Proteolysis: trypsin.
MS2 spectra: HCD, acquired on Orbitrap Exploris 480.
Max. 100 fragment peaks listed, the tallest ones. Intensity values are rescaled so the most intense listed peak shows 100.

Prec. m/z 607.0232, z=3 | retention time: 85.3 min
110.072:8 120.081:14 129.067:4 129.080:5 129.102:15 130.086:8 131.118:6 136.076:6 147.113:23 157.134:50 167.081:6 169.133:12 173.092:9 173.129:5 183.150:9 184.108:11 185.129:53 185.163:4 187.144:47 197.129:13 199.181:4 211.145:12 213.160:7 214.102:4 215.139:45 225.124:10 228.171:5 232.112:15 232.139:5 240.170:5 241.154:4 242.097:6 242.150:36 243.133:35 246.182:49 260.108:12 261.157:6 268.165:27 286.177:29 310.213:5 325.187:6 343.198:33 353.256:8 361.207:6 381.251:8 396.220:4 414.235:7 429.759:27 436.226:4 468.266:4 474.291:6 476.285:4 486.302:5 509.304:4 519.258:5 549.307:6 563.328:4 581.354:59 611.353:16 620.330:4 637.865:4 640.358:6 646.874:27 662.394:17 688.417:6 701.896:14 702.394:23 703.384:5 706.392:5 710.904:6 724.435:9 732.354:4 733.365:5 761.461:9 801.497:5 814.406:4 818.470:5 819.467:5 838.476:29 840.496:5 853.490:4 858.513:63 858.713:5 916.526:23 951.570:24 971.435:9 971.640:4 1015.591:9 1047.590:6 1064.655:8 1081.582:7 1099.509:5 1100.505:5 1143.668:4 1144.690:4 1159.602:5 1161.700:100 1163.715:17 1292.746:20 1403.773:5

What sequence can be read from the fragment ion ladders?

The uncharged mass of the precursor at m/z 607.0232 (3+) is 1818.048 Da.

The y-ion series, read from the C-terminus, with a start of 19.018 (water plus a proton):
y1 147.113: +128.095 = K
y2 246.182: +99.069 = V
y3 361.207: +115.025 = D
y4 474.291: +113.084 = L/I
y5 611.353: +137.062 = H
y6 724.435: +113.082 = L/I
y7 838.476: +114.041 = N
y8 951.570: +113.094 = L/I
y9 1064.655: +113.085 = L/I
y10 1161.700: +97.045 = P
y11 1292.746: +131.046 = M
Delta mass, final y ion to intact peptide (MH+): 526.31 = a stretch that the mass alone does not identify

The b series goes from the N-terminus, and its starting value is a proton (1.007):
b2 185.129: +184.122 = a gap that may be A + L/I (this step gives no order)
b3 286.177: +101.048 = T

Joining the ladders at b 286.177 and y 1292.746: 241.14 = a gap that may be L/I + Q (this step gives no order)

Sequence with mass gaps: (184.122 Da)T(241.14 Da)MPLLNLHLDVK. L = Leu or Ile.

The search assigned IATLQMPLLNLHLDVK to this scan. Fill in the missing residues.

184.122 Da is IA, whose residues add up to 184.121.
241.14 Da is LQ, whose residues add up to 241.143.
The whole peptide comes to 1818.044 Da, against 1818.048 measured.

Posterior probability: 99%
Assignments:
1161.700 y10
581.354 y10 2+
185.129 b2
157.134 a2
246.182 y2
187.144 int TL-CO
215.139 int TL
242.150 int LQ
343.198 y3-H2O
286.177 b3
838.476 y7
268.165 b3-H2O
646.874 y11 2+
951.570 y8
702.394 y12-NH3 2+
147.113 y1
1292.746 y11
611.353 y5
129.102 y1-H2O
232.112 int QM-CO
701.896 y12-H2O 2+
197.129 int TL-H2O
211.145 int PL
260.108 int QM
183.150 int PL-CO
724.435 y6
173.092 int AT
130.086 y1-NH3
110.072 immonium H
1064.655 y9
381.251 b4-H2O
414.235 int ATLQ
710.904 y12 2+
474.291 y4
361.207 y3
688.417 int PLLNLH
1403.773 y12-NH3
228.171 y2-H2O
476.285 y8 2+
637.865 y11-H2O 2+
509.304 b5-H2O
853.490 y15 2+
Further peaks fit a co-eluting peptide: ELLPVLISAMK [z=2] - b2 243.133, y4 436.226, y5 549.307, y6 662.394, y7 761.461, y8 858.513